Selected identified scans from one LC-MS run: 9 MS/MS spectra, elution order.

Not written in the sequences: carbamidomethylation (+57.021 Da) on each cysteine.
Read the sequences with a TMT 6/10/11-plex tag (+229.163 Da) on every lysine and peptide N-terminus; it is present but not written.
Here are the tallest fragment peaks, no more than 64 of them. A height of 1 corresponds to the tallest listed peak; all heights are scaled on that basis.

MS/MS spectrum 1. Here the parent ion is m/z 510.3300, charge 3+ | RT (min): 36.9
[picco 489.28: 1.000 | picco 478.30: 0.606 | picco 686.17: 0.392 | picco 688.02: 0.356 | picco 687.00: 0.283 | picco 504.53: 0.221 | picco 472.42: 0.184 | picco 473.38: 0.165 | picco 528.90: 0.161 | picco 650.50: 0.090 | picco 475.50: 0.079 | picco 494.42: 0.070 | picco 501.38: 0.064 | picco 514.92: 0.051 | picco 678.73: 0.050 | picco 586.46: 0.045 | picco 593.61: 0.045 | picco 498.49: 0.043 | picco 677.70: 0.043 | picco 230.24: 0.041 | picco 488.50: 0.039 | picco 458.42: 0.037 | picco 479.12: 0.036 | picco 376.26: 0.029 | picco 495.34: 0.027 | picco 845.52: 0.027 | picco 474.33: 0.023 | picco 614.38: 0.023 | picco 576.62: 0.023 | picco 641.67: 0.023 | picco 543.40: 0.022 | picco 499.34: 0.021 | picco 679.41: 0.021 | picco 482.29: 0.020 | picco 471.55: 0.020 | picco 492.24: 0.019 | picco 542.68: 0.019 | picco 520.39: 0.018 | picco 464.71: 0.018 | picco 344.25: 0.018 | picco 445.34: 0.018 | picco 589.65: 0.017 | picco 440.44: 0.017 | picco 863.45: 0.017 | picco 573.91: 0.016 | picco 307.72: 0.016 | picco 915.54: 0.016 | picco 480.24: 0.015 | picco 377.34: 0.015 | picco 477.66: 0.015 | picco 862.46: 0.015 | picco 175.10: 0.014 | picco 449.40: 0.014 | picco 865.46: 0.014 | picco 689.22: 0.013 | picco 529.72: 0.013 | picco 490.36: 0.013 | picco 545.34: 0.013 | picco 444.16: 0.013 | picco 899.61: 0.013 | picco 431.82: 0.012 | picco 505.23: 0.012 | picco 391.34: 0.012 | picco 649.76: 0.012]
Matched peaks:
mz,ion
376.26,y1
593.61,y6^2
528.90,b5^2
504.53,p-H2O^3
Putative peptide: NQNKLPK [high, 90%]
Modifications: only the fixed ones
Formula: C60[13C]12H124N15[15N]3O17
Mass error: -1.6 ppm
Order not fixed by the main ion series: Q2-L5

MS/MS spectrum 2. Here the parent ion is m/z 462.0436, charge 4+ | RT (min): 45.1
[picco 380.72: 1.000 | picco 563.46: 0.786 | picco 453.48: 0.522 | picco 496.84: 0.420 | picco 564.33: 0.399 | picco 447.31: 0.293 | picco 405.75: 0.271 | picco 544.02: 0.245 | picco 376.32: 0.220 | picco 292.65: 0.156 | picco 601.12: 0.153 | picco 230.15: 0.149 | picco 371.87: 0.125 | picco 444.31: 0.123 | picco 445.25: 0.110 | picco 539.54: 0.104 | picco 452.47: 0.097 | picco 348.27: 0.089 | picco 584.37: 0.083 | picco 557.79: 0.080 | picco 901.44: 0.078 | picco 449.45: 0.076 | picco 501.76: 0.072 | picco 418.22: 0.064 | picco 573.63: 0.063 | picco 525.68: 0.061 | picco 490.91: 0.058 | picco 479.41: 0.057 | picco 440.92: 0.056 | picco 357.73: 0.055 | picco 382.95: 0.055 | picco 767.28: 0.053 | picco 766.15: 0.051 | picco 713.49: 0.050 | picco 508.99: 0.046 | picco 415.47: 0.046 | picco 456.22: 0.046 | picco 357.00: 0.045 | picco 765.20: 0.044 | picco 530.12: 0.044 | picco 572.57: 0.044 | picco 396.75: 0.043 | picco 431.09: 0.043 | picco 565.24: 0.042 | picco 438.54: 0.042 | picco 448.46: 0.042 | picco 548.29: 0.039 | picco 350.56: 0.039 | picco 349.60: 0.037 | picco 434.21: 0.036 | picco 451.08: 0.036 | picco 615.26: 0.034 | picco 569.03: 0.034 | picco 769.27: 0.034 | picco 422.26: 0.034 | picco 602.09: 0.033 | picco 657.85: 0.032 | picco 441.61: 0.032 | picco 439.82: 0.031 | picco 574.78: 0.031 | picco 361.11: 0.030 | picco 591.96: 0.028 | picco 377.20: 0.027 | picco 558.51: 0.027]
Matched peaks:
mz,ion
376.32,y1
380.72,y4^2
508.99,y7^2
479.41,b5^2
544.02,b6^2
601.12,b7^2
377.20,y1+i
Putative peptide: IKEGAENLRK [high, 95%]
Modifications: only the fixed ones
Formula: C73[13C]12H148N19[15N]3O22
Mass error: +0.0 ppm
Order not fixed by the main ion series: I1-E3, G4-A5, L8-R9

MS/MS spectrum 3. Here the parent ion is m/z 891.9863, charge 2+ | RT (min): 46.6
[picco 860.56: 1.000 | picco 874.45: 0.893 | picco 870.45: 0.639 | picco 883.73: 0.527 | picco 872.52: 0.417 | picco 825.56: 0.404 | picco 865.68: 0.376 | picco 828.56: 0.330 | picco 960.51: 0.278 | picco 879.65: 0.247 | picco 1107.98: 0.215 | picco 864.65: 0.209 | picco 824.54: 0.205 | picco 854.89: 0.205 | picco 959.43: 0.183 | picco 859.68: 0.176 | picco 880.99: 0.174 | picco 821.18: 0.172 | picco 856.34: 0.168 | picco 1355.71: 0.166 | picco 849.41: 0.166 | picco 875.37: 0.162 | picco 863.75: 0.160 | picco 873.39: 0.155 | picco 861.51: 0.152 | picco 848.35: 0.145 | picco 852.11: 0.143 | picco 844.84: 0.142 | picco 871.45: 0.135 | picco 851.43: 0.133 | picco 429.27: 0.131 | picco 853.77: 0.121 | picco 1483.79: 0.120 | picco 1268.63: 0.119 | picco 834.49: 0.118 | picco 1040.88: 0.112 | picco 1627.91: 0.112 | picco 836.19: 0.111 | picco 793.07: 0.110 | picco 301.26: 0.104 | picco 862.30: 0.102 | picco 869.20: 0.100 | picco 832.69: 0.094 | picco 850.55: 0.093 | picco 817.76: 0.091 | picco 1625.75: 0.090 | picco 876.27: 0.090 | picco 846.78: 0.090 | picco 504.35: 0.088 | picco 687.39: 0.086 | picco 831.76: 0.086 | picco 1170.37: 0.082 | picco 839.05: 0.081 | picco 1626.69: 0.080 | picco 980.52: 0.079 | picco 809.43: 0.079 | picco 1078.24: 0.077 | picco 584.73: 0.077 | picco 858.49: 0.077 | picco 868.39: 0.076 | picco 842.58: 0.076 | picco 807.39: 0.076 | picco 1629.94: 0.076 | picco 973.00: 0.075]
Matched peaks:
mz,ion
824.54,y7
301.26,b1
429.27,b2
687.39,b5
959.43,b8
807.39,y7-NH3
1483.79,a13
Putative peptide: AQSGNGSQPLLQTPR [high, 90%]
Modifications: only the fixed ones
Formula: C72[13C]4H128N23[15N]O25
Mass error: -0.4 ppm
Order not fixed by the main ion series: S3-N5, G6-Q8, P9-R15

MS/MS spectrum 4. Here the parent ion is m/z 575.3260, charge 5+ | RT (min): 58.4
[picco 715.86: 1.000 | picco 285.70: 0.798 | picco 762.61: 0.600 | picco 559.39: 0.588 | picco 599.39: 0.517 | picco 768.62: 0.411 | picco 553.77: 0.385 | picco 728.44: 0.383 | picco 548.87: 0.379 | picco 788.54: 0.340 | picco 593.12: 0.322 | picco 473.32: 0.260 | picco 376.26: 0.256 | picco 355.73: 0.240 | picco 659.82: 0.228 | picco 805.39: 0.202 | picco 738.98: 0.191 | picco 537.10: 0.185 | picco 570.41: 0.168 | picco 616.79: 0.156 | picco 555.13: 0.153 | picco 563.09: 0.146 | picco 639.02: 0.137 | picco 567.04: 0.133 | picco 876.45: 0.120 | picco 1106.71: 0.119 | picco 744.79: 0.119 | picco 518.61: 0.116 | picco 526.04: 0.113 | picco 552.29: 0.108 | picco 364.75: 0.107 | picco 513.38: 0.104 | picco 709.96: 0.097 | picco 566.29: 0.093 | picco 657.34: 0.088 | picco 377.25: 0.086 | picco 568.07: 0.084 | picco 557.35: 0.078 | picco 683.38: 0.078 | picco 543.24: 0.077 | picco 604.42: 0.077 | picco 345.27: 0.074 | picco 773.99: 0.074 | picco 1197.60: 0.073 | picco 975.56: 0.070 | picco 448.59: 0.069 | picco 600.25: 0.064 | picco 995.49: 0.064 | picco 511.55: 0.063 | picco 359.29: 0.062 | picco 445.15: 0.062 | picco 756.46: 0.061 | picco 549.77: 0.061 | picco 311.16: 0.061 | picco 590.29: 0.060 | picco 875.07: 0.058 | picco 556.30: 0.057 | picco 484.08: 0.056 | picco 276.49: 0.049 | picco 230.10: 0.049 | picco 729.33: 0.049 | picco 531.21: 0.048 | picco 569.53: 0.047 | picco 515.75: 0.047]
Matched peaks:
mz,ion
376.26,y1
473.32,y2
570.41,y3
285.70,y3^2
563.09,y9^2
559.39,y12^3
593.12,y13^3
616.79,y14^3
659.82,y15^3
715.86,y17^3
657.34,b5
728.44,b6
364.75,b6^2
513.38,b9^2
548.87,b10^2
1197.60,b11
599.39,b11^2
875.07,b14^2
359.29,y1-NH3
552.29,y3-H2O
1106.71,y9-H2O
590.29,b11-H2O^2
639.02,b12-H2O^2
377.25,y1+i
729.33,b6+i
Putative peptide: AAPSTAPAEATPPKPGEAEAPPK [very high, 99%]
Modifications: only the fixed ones
Formula: C120[13C]12H213N28[15N]3O39
Mass error: -0.5 ppm
Order not fixed by the main ion series: A1-T5, P7-A8, P12-K14, P15-A20

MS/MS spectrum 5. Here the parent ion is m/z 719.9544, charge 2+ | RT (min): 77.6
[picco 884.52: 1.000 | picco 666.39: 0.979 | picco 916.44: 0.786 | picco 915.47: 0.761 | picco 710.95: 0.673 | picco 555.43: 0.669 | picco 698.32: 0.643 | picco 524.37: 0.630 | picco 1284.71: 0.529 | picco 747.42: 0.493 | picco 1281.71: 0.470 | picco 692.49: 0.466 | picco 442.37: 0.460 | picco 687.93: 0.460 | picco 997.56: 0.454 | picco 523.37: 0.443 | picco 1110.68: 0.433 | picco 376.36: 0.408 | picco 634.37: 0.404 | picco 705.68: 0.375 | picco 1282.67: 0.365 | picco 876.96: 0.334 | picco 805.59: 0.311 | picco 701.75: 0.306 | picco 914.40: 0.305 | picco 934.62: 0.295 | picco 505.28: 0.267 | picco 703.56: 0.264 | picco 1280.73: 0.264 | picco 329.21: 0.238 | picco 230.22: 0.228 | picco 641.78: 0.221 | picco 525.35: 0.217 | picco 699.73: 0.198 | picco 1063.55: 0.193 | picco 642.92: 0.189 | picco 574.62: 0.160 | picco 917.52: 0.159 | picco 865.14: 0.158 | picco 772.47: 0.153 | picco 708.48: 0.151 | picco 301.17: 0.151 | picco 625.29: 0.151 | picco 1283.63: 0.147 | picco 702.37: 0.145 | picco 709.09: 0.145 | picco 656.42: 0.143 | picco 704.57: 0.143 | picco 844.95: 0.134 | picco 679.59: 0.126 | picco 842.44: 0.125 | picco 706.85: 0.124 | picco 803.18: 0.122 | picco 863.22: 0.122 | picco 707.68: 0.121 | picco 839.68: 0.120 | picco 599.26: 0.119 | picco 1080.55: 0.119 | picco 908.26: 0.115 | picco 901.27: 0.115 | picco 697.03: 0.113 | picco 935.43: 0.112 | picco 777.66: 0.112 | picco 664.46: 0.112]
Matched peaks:
mz,ion
376.36,y1
505.28,y2
634.37,y3
747.42,y4
884.52,y5
997.56,y6
1110.68,y7
329.21,b1
442.37,b2
555.43,b3
692.49,b4
805.59,b5
934.62,b6
1063.55,b7
301.17,a1
664.46,a4
710.95,p-H2O^2
935.43,b6+i
Putative peptide: VLLHLEEK [very high, 99%]
Modifications: only the fixed ones
Formula: C61[13C]8H117N13[15N]2O17
Mass error: -1.3 ppm
Order not fixed by the main ion series: none

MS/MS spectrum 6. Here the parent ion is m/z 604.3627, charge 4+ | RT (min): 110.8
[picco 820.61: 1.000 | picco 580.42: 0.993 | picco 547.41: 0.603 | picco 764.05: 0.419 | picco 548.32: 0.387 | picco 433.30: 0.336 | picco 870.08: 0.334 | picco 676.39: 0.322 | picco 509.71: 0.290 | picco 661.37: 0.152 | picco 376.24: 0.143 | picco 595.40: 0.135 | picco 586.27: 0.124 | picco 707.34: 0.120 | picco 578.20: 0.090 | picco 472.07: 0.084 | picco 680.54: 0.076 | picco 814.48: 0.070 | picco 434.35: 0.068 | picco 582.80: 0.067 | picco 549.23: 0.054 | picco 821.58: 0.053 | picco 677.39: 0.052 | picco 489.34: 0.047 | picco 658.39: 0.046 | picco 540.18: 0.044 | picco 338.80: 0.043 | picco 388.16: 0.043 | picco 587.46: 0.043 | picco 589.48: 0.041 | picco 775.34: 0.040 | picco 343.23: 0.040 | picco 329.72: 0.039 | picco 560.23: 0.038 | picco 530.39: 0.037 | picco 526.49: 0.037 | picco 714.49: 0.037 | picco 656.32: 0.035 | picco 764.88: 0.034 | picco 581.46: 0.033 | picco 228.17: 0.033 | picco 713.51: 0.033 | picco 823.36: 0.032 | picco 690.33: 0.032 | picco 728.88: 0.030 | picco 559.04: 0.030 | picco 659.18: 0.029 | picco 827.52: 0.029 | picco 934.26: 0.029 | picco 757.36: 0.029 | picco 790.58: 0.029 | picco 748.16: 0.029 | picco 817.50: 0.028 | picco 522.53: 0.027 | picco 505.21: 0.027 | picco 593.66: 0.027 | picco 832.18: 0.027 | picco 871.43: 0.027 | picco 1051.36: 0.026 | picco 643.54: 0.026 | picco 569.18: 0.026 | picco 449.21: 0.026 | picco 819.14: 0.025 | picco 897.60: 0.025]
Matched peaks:
mz,ion
376.24,y1
775.34,y5
343.23,b1
714.49,b4
820.61,b10^2
547.41,b10^3
472.07,y7-NH3^2 or b6^2
Putative peptide: ILEENNRKIAEAQAK [high, 85%] / something unlisted [very low, 15%]
Modifications: only the fixed ones
Formula: C97[13C]12H187N26[15N]3O31
Mass error: -1.8 ppm
Order not fixed by the main ion series: L2-E4, N5-A10, E11-A14

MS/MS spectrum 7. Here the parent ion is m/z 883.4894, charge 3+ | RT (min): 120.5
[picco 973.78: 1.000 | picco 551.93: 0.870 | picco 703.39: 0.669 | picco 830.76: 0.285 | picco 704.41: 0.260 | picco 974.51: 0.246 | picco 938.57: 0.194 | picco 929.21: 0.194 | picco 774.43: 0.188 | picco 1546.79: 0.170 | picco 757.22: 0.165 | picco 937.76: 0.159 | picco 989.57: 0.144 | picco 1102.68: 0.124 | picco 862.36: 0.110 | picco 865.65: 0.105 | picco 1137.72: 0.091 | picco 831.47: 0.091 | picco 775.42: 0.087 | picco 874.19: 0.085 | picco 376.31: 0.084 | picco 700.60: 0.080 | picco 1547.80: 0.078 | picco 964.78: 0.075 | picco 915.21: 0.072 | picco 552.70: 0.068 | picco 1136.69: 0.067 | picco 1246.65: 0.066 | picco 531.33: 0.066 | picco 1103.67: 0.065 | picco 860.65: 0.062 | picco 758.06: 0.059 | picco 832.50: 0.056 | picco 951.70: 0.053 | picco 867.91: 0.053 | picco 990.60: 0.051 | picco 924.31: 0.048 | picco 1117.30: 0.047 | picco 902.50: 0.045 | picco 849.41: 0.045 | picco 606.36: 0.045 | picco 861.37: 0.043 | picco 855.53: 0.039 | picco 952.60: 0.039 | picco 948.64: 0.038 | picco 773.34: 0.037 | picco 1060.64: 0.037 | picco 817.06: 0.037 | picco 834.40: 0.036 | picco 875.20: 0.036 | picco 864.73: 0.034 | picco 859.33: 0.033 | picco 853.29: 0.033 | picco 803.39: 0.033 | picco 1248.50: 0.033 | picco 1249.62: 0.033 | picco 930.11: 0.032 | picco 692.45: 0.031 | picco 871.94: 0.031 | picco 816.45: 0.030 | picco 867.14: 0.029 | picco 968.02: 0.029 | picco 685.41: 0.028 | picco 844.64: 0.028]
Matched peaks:
mz,ion
376.31,y1
606.36,y3
703.39,y4
774.43,y5
902.50,y6
989.57,y7
1136.69,y8
1249.62,y9
1546.79,y12
831.47,y13^2
1117.30,y16^2
531.33,b2
1102.68,b5
551.93,b5^2
700.60,b8^2
757.22,b9^2
830.76,b10^2
874.19,b11^2
937.76,b12^2
973.78,b13^2
685.41,y4-H2O
871.94,y14-H2O^2
929.21,b12-H2O^2
704.41,y4+i
775.42,y5+i
990.60,y7+i
1103.67,b5+i
1547.80,y12+i
Putative peptide: WDKVDPAELFSQAPTEK [very high, 99%]
Modifications: only the fixed ones
Formula: C113[13C]12H193N24[15N]3O35
Mass error: -0.1 ppm
Order not fixed by the main ion series: K3-V4, P6-E8, T15-E16

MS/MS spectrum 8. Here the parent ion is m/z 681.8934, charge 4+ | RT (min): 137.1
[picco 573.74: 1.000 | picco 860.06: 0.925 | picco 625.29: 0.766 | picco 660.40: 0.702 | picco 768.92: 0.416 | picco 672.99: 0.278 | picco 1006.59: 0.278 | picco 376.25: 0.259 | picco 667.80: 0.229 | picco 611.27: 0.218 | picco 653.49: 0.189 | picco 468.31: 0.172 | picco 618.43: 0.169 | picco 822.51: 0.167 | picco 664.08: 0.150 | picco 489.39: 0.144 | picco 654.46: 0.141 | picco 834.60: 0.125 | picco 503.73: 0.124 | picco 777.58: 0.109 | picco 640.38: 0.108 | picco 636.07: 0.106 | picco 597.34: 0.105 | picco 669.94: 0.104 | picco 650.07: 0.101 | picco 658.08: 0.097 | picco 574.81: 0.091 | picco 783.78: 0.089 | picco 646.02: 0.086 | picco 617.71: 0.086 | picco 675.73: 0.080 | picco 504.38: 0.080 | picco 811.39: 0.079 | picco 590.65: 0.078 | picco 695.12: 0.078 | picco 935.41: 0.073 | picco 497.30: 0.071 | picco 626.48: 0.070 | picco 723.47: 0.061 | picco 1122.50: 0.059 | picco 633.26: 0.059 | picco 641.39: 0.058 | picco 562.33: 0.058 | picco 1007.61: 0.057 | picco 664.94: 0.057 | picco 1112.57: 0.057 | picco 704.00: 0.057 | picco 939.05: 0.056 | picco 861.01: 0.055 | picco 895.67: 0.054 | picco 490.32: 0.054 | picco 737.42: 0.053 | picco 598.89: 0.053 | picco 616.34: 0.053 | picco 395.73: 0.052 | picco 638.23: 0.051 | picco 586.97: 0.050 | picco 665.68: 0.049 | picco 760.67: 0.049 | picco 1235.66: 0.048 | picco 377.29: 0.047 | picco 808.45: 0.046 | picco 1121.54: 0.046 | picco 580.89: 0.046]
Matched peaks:
mz,ion
376.25,y1
640.38,y7^2
811.39,y10^2
860.06,y11^2
573.74,y11^3
895.67,y12^2
618.43,b3
822.51,b5
468.31,b6^2
1006.59,b7
580.89,b9^2
723.47,b11^2
939.05,b15^2
377.29,y1+i
1007.61,b7+i
Putative peptide: QIFFGLAPGWVVNM(ox)ADKK [very high, 99%]
Modifications: oxidation on M14
Formula: C120[13C]12H205N26[15N]3O30S
Mass error: +0.1 ppm
Order not fixed by the main ion series: Q1-F3, F4-G5, W10-V11, V12-A15, D16-K17

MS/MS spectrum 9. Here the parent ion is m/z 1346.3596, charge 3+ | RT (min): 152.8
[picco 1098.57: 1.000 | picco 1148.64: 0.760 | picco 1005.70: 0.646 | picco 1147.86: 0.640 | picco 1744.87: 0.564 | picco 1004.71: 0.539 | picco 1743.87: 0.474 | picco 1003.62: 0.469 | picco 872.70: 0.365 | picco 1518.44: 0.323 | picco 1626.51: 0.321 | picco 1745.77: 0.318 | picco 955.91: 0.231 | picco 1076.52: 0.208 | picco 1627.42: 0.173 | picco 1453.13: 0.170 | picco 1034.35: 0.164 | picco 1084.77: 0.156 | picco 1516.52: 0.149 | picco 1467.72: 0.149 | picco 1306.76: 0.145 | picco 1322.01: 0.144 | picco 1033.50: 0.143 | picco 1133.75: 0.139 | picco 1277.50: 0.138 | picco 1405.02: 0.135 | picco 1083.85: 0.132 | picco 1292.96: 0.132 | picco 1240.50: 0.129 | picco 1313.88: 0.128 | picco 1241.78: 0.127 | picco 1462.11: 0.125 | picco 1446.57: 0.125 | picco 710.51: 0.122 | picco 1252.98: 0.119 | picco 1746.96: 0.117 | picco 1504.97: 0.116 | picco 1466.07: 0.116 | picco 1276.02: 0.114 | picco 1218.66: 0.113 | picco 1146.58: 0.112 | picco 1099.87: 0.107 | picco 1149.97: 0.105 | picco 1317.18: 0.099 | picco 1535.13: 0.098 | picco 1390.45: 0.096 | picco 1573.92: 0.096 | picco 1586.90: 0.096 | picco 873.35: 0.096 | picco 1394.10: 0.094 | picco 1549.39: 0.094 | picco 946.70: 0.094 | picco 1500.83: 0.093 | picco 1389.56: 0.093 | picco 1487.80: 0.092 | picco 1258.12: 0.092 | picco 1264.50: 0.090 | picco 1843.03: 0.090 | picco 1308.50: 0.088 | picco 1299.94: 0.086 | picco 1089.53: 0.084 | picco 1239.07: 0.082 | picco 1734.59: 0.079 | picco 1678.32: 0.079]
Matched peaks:
mz,ion
1003.62,y7
1743.87,y13
872.70,y13^2
1843.03,y14
1389.56,y21^2
1446.57,y22^2
1033.50,b7
1146.58,b8
710.51,b10^2
1004.71,b15^2
1147.86,b17^2
1317.18,b20^2
1744.87,y13+i
Putative peptide: GQYRPSDLLCPETYVWVPIEQCLPSLENSK [high, 90%]
Modifications: only the fixed ones
Formula: C175[13C]8H284N42[15N]2O54S2
Mass error: +2.2 ppm
Order not fixed by the main ion series: G1-D7, P11-V15, P18-E20, Q21-L23, P24-K30

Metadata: Organism(s): Homo sapiens. Recorded for this sample: fraction: 18. The peptides result from digestion with trypsin. The measurements used Orbitrap Fusion Lumos as the mass spectrometer and CID for fragmentation. Fragment masses are of low resolution, good to about 0.5 m/z.